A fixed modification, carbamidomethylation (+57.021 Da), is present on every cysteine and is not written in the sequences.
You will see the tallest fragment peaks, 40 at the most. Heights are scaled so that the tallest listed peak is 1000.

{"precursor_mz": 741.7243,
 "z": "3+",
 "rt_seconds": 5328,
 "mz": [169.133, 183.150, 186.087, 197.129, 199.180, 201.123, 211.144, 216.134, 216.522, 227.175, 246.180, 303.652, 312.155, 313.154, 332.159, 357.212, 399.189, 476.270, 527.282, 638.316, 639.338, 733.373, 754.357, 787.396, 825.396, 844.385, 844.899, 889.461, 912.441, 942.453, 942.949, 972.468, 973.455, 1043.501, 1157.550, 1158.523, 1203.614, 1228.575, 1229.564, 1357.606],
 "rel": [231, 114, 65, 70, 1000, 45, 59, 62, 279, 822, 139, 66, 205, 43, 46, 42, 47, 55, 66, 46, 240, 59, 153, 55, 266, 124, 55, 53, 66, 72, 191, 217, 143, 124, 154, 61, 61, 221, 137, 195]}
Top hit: LILPVDSKEANAFADYTEVK
Conf.: 0.99
Modifications: none
Calculated mass: 2222.1471 Da
Error: +1.8 ppm
Intensity explained: 77%
Measured neutral mass: 2222.151 Da
Annotation: {"246.18": "y2+", "476.27": "y4+", "639.34": "y5+", "754.36": "y6+", "825.40": "y7+", "972.47": "y8+", "1043.50": "y9+", "1157.55": "y10+", "1228.58": "y11+", "1357.61": "y12+", "844.39": "y15++", "942.45": "y17++", "227.18": "b2+", "357.21": "y3-H2O+", "199.18": "a2+", "169.13": "internal PV-CO", "183.15": "internal LP-CO", "186.09": "internal AN", "197.13": "internal PV", "211.14": "internal LP", "216.13": "internal SK", "312.16": "internal PVD", "399.19": "internal PVDS", "527.28": "internal PVDSK"}

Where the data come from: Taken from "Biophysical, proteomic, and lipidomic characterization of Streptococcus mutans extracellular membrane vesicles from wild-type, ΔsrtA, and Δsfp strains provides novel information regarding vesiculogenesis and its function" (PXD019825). The sample comes from Streptococcus mutans serotype C. Experimental condition: material: cytoplasmic membrane; medium: Terleckyj defined medium; genotype: srtA deletion. Cleavage enzyme: trypsin. MS used: Q Exactive HF.